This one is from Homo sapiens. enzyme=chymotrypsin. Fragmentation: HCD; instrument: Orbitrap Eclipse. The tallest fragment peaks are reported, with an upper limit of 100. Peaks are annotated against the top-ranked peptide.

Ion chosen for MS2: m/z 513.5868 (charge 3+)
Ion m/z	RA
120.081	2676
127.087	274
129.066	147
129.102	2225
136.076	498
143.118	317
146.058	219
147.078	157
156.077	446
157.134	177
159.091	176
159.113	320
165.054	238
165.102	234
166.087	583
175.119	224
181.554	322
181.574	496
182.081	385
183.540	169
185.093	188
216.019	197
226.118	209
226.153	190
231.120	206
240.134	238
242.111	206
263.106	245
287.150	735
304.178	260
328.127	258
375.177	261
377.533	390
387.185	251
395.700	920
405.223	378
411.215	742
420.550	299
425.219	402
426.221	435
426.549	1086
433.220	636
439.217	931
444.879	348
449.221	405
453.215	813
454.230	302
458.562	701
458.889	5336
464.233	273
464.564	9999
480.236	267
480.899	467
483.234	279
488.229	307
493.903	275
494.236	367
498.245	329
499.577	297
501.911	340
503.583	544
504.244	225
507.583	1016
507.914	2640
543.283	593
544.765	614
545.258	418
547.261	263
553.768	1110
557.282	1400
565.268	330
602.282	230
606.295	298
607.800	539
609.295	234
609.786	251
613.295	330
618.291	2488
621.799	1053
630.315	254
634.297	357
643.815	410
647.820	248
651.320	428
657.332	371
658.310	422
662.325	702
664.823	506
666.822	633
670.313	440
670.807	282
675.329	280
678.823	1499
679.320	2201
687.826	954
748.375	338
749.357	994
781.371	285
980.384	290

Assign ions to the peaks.
m/z 120.081: F immonium
m/z 166.087: y1
m/z 263.106: y2-NH3
m/z 287.150: b2-NH3
m/z 304.178: b2
m/z 375.177: y6^2
m/z 387.185: b7-NH3^2
m/z 395.700: b7^2
m/z 405.223: a3
m/z 433.220: b3
m/z 439.217: b8^2
m/z 464.564: y12^3
m/z 488.229: y8-NH3^2
m/z 507.583: precursor-H2O^3
m/z 507.914: precursor-NH3^3
m/z 544.765: y10-H2O^2
m/z 545.258: y10-NH3^2
m/z 547.261: b5
m/z 553.768: y10^2
m/z 557.282: b10-NH3^2
m/z 565.268: y4
m/z 606.295: a6
m/z 609.295: y11-H2O^2
m/z 609.786: y11-NH3^2
m/z 618.291: y11^2
m/z 621.799: b11-NH3^2
m/z 630.315: b11^2
m/z 634.297: b6
m/z 662.325: y5
m/z 678.823: b12-NH3^2
m/z 679.320: b12-NH3^2 iso1
m/z 687.826: y12-NH3^2
m/z 749.357: y6

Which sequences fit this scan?
FREGGSRSPRENF
How sure: secure, 99%